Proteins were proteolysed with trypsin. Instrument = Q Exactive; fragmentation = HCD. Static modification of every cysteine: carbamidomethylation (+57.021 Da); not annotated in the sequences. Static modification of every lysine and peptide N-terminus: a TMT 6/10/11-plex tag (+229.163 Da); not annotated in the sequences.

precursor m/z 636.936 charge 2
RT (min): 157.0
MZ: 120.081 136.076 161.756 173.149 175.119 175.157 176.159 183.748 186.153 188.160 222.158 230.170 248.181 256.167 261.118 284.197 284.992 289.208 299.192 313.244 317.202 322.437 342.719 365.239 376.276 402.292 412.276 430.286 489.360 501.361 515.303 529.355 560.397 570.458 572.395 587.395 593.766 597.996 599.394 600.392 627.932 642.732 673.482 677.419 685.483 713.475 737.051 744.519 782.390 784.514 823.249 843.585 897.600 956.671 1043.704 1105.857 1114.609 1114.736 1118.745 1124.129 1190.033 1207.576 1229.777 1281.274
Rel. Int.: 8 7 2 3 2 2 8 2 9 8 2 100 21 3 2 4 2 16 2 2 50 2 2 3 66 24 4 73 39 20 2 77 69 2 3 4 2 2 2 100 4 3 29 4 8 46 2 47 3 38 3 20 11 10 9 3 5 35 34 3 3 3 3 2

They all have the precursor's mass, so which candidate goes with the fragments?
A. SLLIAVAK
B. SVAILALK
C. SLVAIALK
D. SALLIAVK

SLVAIALK, listed as C.

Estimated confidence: 0.99
Matched peaks: tag ion at 230.170, int. AIA at 256.167, int. LVA at 284.197, a1+ at 289.208, b1+ at 317.202, y1+ at 376.276, a2+ at 402.292, b2-H2O+ at 412.276, b2+ at 430.286, y2+ at 489.360, a3+ at 501.361, b3+ at 529.355, y3+ at 560.397, a4+ at 572.395, b4+ at 600.392, p-H2O++ at 627.932, y4+ at 673.482, a5+ at 685.483, b5+ at 713.475, y5+ at 744.519, b6+ at 784.514, y6+ at 843.585, b7+ at 897.600, y7+ at 956.671